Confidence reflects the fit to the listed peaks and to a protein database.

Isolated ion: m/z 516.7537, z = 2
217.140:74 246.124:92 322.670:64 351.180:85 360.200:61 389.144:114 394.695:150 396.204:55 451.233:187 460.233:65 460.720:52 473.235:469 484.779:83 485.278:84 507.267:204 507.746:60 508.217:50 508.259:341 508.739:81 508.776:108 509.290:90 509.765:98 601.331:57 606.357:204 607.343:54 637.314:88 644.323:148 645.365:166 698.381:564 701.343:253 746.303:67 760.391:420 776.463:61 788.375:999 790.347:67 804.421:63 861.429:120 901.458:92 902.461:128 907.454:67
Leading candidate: MLSGHFQGR, likely, 70%; MISGHFQGR, unlikely, 30%
Interpreted peaks (first sequence): [(217.14, "a(2)"), (322.67, "y(5)++"), (351.18, "y(6)++"), (360.20, "y(3)"), (394.70, "y(7)++"), (451.23, "y(8)++"), (507.27, "y(4)"), (507.75, "parent-H2O++"), (644.32, "y(5)"), (701.34, "y(6)"), (788.38, "y(7)"), (901.46, "y(8)")]

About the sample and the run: Sample from Flavobacterium sp. F52. Sample conditions: material: whole cells; medium: minimal A medium with glucose. Digestion enzyme: trypsin. The mass spectrometer used for acquisition was Orbitrap Fusion.